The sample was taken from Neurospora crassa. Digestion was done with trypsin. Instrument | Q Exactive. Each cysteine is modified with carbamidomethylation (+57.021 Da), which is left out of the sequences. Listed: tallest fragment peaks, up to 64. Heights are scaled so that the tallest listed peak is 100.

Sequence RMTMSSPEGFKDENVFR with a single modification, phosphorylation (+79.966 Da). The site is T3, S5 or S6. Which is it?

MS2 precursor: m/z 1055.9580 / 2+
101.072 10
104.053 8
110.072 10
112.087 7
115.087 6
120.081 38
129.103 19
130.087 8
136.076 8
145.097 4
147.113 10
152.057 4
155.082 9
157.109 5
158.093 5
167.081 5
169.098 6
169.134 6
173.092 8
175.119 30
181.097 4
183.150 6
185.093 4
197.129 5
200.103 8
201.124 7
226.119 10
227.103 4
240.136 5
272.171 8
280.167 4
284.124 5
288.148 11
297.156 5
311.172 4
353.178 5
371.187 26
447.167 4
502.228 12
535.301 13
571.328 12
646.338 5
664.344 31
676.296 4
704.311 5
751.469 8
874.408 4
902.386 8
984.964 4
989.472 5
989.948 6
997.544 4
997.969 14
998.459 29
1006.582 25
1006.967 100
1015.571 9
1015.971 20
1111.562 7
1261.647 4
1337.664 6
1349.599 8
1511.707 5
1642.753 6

T3 accounts for y13 at 1511.707 and y14 at 1642.753, which S5 cannot do. The fragment evidence, y13 at 1511.707 and y14 at 1642.753, agrees with T3 but not with S6. The site of modification is T3; the peptide is RMT(ph)MSSPEGFKDENVFR.

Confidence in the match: 98%
Annotation:
* 1006.967 = p-H3PO4^2
* 120.081 = imm. F
* 664.344 = y5
* 175.119 = y1
* 371.187 = b3-H3PO4
* 535.301 = y4
* 502.228 = b4-H3PO4
* 288.148 = b2
* 104.053 = imm. M
* 1349.599 = b12-H3PO4
* 902.386 = b8-H3PO4
* 1111.562 = y9
* 112.087 = imm. R-NH3
* 1337.664 = y11
* 1642.753 = y14
* 157.109 = y1-H2O
* 158.093 = y1-NH3
* 284.124 = internal-PEG
* 167.081 = internal-SP-H2O
* 646.338 = y5-H2O
* 1511.707 = y13
* 676.296 = b6-H3PO4
* 227.103 = internal-PE
* 185.093 = internal-SP